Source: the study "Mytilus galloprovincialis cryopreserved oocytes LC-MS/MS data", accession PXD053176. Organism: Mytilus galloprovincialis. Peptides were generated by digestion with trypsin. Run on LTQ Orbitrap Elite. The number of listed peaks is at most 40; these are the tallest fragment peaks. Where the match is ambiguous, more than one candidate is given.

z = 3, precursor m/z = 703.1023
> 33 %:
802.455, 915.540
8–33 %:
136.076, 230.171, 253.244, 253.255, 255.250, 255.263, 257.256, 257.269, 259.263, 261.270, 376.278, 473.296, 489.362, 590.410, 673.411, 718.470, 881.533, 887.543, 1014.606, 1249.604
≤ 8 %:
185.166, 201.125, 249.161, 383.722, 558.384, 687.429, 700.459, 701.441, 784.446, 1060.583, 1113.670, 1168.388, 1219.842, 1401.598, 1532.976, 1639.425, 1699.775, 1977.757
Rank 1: [+42.0106]-SSLK[+229.1629]DIVVLYQTLK[+229.1629] 99%
Mods: acetylation on the N-terminus, a TMT 6/10/11-plex tag on K4 and a TMT 6/10/11-plex tag on K14
Chemical formula: C92[13C]8H169N19[15N]2O27
Calculated mass: 2106.2706 Da
Matched intensity: 66%
Bond coverage: 10 of 13
Protein match: 26S proteasome non-ATPase regulatory subunit 8 (MGAL_10B056251, A0A8B6CYZ6)
Location: 2-15
Protein's organism: Mytilus galloprovincialis
Observed mass: 2106.285 Da
Order not shown by the fragments: S1-K4
Annotated peaks: 376.28 is y1+; 489.36 is y2+; 590.41 is y3+; 718.47 is y4+; 881.53 is y5+; 687.43 is b4+; 802.46 is b5+; 915.54 is b6+; 1014.61 is b7+; 1113.67 is b8+; 700.46 is y4-H2O+; 701.44 is y4-NH3+; 784.45 is b5-H2O+; 887.54 is a6+; 201.13 is int. SL; 473.30 is int. K[+229.1629]D; 558.38 is int. SLK[+229.1629]; 673.41 is int. SLK[+229.1629]D; 136.08 is immonium Y; 230.17 is cleaved tag